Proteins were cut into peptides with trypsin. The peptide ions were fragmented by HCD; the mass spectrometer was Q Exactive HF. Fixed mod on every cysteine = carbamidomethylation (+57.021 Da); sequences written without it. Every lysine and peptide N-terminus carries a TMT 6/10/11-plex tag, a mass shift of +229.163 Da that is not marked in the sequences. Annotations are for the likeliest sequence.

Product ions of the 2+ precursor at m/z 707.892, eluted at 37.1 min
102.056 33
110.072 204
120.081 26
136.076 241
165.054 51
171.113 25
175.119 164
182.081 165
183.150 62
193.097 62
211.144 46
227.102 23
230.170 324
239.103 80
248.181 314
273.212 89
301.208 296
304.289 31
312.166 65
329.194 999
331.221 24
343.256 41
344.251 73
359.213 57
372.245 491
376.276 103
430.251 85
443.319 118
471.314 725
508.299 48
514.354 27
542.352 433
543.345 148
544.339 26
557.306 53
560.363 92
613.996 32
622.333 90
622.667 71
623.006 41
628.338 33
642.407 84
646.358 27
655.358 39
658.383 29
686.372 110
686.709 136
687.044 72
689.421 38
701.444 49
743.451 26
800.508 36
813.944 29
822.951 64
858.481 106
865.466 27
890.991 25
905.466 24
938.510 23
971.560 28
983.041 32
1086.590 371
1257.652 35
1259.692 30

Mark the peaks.
175.119 y1 +R | 329.194 y3 +PG | 557.306 y5 +LD | 359.213 b1 +E | 430.251 b2 +A | 642.407 b4 +IV | 743.451 b5 +T | 858.481 b6 +D | 971.560 b7 +L | 1086.590 b8 +D | 312.166 y3-NH3 | 331.221 a1 | 102.056 immonium E | 230.170 whole tag

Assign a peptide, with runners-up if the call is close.
EAIVTDLDPGR [secure]

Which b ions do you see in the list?
b1, b2, b4, b5, b6, b7 and b8.